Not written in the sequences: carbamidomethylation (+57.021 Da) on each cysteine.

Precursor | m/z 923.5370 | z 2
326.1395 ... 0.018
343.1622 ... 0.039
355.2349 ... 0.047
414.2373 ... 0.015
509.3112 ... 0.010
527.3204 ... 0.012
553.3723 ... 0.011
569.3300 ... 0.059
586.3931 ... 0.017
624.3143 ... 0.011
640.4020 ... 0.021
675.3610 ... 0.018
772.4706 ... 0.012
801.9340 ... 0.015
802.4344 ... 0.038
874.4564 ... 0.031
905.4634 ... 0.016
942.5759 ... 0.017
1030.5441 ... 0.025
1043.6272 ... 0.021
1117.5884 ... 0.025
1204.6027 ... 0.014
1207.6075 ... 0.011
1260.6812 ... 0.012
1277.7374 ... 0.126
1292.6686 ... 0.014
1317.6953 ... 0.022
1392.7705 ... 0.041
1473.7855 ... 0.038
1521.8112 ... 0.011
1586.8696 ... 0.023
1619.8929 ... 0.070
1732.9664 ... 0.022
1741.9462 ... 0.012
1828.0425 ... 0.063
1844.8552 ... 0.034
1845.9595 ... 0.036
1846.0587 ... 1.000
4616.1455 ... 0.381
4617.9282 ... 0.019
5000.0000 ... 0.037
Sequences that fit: {"LIQVDPHTGLWVNILK": 0.99}
Chemical formula: C87H140N22O22; Calculated mass: 1845.0513 Da; Mass error: +4.4 ppm; Matched intensity: 63%; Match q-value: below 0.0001; Measured neutral mass: 1845.059 Da
What each peak is: 343.16 -> QVD internal, 355.23 -> b3, 569.33 -> b5, 586.39 -> y5, 772.47 -> y6, 801.93 -> y14-NH3++, 942.58 -> y8, 1043.63 -> y9, 1260.68 -> b11, 1277.74 -> y11, 1392.77 -> y12, 1473.79 -> b13, 1586.87 -> b14, 1619.89 -> y14, 1732.97 -> y15, 1846.06 -> precursor
Apparently also in the isolation window: VLNSLLSSGVAQMAGLGAR, 2+, precursor 922.51. Ions: 414.24 -> b4, 527.32 -> b5, 640.40 -> b6, 675.36 -> y7, 874.46 -> y9, 1030.54 -> y11, 1317.70 -> y14

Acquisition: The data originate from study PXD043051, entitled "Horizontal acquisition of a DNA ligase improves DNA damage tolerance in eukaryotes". The sample derives from Adineta vaga. The sample: material: whole animal soluble protein extract. Proteins were digested with trypsin. Recorded on timsTOF Pro.